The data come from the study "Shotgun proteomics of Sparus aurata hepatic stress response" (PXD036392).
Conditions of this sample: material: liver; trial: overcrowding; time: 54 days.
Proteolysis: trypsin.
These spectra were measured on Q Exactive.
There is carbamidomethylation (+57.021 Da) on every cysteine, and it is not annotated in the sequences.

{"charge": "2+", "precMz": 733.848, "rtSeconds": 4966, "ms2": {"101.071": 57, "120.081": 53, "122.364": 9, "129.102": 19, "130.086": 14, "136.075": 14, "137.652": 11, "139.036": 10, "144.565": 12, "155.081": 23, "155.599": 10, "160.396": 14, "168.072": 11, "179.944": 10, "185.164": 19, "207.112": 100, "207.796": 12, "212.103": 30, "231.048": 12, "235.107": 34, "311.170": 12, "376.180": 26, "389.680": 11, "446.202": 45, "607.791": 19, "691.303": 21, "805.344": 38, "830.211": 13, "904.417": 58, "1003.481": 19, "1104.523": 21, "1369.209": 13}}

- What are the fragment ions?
  101.07,immonium Q
120.08,immonium F
129.10,y1-H2O
130.09,y1-NH3
207.11,a2
235.11,b2
376.18,y3
446.20,b4-H2O
607.79,y10-H2O++
691.30,y5
805.34,y6
904.42,y7
1003.48,y8
1104.52,y9

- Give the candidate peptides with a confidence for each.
  SFQTVVNWENDK (prob. 99%)

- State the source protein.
  Cellular retinoic acid-binding protein 1 (RBP7, A0A671WE28), residues 80 to 91.

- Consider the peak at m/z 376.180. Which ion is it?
  That's y3 at m/z 376.180, in other words the last 3 residues (NDK), charge 1+.

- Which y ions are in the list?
  y3, y5, y6, y7, y8 and y9.